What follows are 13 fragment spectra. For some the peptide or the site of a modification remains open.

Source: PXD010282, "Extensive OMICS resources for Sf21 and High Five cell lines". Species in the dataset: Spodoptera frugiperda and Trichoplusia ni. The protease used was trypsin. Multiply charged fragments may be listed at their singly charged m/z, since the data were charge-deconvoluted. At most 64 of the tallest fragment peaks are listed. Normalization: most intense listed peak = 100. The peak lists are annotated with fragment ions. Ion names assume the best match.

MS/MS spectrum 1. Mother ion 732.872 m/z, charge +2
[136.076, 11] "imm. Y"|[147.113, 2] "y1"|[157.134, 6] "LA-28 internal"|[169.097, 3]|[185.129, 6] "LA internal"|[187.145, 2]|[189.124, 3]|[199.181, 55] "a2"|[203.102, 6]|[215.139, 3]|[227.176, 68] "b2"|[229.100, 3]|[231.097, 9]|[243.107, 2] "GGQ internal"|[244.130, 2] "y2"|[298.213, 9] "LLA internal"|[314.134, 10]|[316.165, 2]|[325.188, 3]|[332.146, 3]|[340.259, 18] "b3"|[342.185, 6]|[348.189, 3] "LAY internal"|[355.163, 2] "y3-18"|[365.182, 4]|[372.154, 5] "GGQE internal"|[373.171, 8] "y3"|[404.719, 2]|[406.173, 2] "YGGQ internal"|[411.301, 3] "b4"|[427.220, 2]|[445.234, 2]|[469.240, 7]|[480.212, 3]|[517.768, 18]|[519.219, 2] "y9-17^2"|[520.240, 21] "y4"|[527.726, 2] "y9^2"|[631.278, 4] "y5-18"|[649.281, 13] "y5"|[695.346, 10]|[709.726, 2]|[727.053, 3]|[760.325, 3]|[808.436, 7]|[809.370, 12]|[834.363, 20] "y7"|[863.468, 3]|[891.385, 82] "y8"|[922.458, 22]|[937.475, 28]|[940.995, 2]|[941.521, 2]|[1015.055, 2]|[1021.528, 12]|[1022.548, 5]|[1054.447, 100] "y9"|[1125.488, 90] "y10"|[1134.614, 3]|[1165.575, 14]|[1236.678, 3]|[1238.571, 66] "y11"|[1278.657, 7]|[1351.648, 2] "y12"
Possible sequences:
* LLLAYGGQEFED(-18.01)K: 0.70
* LLLAYGGQEFE(-18.01)DK: 0.20
Positional isomers that this scan does not fully resolve.
Protein match: glutathione transferase (LOC113497263, A0A7E5VWQ0); Location: 20-32; Protein's organism: Trichoplusia ni

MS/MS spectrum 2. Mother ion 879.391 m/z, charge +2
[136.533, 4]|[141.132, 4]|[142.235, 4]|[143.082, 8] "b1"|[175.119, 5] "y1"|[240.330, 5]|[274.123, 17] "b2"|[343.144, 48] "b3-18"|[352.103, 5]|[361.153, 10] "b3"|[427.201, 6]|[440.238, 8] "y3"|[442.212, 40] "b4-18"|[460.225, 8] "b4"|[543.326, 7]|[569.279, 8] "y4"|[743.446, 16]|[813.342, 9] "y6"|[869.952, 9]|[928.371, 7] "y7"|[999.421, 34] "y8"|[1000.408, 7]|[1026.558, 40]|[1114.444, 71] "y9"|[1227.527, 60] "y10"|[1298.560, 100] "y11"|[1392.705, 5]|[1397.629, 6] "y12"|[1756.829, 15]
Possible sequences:
* (+43.01)-VMSVAIDADEDEHQR: 0.90
Modified residues: carbamylation on the N-terminus; Chemical formula: C70H112N22O29S; Backbone bonds with an ion: 12 of 14; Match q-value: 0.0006

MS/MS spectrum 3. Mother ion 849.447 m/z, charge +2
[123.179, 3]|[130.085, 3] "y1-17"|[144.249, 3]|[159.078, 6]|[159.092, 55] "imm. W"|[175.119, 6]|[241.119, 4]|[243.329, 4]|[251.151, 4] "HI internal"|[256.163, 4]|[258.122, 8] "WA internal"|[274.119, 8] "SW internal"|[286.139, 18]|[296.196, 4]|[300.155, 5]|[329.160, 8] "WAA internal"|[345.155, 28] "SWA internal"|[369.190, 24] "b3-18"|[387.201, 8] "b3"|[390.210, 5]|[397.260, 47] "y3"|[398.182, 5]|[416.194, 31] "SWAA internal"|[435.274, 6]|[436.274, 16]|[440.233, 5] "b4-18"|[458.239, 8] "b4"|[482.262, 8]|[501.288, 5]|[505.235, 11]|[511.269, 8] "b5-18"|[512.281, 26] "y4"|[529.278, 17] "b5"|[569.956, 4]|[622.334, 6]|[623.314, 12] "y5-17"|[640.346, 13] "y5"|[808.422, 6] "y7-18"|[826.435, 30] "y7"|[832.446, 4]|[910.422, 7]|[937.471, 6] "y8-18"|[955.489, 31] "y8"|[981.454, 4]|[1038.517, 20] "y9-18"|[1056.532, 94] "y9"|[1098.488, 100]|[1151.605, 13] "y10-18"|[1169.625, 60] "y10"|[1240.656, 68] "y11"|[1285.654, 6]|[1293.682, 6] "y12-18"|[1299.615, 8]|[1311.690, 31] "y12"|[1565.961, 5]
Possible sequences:
* ISWAALTESVQN(+0.98)HIK: 0.98
Modified residues: deamidation on N12; Chemical formula: C76H120N20O24; Backbone bonds with an ion: 9 of 14; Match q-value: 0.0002; Protein match: thioredoxin-disulfide reductase (NADPH) (LOC113504568, A0A7E5WPX5); Location: 133-147; Protein's organism: Trichoplusia ni

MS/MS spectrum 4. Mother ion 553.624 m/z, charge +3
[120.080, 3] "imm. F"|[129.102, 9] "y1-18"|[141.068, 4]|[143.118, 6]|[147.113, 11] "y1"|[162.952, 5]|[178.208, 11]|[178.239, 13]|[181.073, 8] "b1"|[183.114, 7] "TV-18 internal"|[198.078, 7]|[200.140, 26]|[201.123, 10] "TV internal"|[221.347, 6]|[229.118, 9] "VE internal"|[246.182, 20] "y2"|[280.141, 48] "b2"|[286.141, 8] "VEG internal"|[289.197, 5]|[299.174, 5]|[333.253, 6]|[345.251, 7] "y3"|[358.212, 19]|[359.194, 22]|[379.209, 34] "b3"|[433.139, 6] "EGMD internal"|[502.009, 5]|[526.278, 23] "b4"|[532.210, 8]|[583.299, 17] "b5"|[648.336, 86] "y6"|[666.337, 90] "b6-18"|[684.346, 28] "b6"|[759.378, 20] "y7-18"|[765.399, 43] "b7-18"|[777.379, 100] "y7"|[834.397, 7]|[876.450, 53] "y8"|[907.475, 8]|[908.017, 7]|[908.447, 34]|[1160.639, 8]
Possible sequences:
* (+43.01)-HVVFGTVVEGMDVVK: 0.85
* none of these: 0.15
Modified residues: carbamylation on the N-terminus; Chemical formula: C74H119N19O22S; Backbone bonds with an ion: 12 of 14; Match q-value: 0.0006

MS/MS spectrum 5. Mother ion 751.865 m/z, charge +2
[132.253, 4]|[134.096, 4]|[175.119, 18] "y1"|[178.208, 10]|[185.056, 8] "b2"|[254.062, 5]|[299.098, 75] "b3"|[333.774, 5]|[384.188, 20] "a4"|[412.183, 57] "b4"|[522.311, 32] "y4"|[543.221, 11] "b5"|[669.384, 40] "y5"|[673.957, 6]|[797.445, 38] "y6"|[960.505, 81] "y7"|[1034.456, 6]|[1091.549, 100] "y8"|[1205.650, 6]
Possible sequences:
* SN(-17.03)NIMYQFPLHR: 0.60
* SNN(-17.03)IMYQFPLHR: 0.15
* none of these: 0.25
Positional isomers that this scan does not fully resolve.

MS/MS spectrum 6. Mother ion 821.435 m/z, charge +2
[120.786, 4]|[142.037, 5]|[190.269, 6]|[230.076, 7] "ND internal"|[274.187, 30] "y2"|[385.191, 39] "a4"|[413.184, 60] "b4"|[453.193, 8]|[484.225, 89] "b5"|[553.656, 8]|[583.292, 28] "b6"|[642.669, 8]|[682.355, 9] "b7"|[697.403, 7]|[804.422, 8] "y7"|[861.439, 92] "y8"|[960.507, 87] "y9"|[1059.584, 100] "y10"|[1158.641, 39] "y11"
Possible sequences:
* (-18.01)-EGMIAVVVGSITNDVR: 0.40
* none of these: 0.60

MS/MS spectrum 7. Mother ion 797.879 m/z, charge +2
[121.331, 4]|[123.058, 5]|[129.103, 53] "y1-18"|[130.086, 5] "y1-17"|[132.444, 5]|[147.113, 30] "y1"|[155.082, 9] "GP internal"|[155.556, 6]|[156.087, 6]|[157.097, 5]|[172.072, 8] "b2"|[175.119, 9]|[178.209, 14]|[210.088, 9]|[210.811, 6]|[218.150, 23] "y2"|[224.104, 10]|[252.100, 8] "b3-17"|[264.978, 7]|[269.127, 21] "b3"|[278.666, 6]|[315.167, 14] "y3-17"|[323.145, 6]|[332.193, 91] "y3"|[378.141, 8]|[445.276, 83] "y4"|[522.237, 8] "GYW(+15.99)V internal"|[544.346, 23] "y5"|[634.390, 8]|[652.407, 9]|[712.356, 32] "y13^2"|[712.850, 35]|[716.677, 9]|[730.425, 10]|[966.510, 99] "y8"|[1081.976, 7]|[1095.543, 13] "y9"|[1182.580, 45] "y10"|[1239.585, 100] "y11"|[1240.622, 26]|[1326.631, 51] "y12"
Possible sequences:
* NGPSGSEGYW(+15.99)VINAK: 0.40
* none of these: 0.60

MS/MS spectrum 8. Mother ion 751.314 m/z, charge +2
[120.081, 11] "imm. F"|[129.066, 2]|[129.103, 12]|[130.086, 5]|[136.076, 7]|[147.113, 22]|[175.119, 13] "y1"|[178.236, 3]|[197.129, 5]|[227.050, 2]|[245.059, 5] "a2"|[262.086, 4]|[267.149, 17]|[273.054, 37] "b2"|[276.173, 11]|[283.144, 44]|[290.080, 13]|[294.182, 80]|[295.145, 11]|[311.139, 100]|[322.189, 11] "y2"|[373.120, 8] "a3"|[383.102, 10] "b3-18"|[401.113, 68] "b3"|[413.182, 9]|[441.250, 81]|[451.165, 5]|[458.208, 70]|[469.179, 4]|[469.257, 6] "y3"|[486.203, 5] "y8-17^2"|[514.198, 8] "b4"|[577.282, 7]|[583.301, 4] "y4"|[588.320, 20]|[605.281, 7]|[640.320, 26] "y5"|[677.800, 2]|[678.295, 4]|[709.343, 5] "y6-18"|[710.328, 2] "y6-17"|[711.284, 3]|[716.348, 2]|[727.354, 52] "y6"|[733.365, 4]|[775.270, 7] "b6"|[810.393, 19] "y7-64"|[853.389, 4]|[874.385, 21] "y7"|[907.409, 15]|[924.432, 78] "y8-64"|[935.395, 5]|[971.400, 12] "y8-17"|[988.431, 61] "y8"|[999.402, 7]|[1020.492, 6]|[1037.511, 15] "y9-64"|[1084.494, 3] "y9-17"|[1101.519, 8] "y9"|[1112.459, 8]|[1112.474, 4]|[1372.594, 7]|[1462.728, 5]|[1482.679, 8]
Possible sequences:
* C(+39.99)EQINM(+15.99)SGNFFR: 0.75
* none of these: 0.25

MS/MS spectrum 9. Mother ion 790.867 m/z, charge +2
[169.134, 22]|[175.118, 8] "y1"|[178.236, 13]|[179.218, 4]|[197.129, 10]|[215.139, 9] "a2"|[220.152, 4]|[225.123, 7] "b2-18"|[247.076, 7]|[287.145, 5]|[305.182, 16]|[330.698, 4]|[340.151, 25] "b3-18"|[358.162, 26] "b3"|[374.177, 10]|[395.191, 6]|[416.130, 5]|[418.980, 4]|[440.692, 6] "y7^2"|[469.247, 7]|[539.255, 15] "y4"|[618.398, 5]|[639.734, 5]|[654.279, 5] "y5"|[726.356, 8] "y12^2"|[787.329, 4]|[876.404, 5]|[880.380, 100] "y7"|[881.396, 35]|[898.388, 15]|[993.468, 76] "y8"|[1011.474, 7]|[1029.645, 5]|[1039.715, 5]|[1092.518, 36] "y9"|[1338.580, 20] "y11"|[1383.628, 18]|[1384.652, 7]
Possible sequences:
* EIDMVLPEN(+0.98)SYNR: 0.98
Modified residues: deamidation on N9; Chemical formula: C67H105N17O25S; Backbone bonds with an ion: 9 of 12; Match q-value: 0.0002; Protein match: Serine/arginine repetitive matrix protein 1-like (LOC113499216, A0A7E5W4H0); Location: 52-64; Protein's organism: Trichoplusia ni

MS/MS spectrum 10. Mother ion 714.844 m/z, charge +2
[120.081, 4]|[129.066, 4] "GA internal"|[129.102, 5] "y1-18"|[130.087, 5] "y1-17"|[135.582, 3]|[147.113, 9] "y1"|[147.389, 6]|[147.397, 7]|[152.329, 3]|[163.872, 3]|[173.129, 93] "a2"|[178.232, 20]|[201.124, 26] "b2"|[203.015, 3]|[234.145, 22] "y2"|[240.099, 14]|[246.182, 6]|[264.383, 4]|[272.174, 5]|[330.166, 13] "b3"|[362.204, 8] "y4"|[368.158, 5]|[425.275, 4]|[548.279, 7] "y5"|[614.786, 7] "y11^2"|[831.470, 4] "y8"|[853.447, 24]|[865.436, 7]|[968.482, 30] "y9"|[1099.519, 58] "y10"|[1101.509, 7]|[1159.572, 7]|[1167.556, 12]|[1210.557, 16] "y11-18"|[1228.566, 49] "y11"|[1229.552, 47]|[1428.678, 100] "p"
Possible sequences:
* SIEMDGLLWGASK, carrying a sodium ion in place of a proton (+21.982 Da) at an undetermined site: 0.90
Protein match: Elongation factor 1-beta' (LOC113507643, A0A7E5WZM8); Location: 163-175; Protein's organism: Trichoplusia ni

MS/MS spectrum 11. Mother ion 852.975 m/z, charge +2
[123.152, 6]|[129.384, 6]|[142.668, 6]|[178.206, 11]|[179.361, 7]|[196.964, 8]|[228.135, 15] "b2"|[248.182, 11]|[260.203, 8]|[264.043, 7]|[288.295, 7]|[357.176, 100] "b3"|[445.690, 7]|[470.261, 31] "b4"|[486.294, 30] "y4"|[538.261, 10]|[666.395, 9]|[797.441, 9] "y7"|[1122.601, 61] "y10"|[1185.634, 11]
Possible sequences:
* (+43.01)-LAELIPEVPDVPELK: 0.40
* none of these: 0.60

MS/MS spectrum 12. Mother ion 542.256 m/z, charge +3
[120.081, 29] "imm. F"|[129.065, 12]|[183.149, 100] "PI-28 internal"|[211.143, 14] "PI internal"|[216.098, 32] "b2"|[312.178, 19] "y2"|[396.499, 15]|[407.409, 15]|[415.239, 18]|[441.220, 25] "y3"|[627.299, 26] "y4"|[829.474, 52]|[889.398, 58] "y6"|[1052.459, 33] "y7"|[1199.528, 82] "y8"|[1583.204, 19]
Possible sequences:
* TNPIFYN(+0.98)FWEHR: 0.95
Modified residues: deamidation on N7; Chemical formula: C78H101N19O20; Backbone bonds with an ion: 7 of 11; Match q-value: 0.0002

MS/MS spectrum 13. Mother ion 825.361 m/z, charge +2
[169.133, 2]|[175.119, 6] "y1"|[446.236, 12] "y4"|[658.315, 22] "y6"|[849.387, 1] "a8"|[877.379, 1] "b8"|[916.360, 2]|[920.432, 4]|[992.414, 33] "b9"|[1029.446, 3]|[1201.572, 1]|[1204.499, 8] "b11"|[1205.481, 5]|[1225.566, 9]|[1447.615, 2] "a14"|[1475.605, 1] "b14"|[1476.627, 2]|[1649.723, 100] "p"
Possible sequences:
* GFGFVAFEDPDAAER with a sodium ion in place of a proton (+21.982 Da); the site is not settled: 0.30
* none of these: 0.70